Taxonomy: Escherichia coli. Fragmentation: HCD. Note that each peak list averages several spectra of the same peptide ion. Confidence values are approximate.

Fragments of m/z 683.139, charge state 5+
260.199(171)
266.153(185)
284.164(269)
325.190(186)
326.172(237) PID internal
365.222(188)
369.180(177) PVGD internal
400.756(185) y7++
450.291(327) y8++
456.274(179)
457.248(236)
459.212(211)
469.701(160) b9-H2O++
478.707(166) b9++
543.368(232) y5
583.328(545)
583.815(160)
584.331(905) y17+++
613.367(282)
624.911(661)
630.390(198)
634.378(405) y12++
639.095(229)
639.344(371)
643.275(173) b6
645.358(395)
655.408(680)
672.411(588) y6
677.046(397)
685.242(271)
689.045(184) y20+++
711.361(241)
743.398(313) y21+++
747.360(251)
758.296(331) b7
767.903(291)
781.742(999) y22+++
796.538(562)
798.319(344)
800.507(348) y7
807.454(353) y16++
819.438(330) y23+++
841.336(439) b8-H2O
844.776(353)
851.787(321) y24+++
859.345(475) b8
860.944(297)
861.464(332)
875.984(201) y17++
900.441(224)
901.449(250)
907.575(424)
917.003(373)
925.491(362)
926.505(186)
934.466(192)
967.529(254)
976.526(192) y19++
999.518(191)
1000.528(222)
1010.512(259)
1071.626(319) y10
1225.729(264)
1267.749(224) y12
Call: MAM[+15.9949]HGVDTPIDYLNSHGTSTPVGDVKELAAIR (likely, 65%); or M[+15.9949]AMHGVDTPIDYLNSHGTSTPVGDVKELAAIR (long shot, 35%)
Too few site-determining ions to place the modification firmly.
Protein: 3-oxoacyl-[acyl-carrier-protein] synthase 1 (fabB, P0A953); Location: 283-314; Protein's organism: Escherichia coli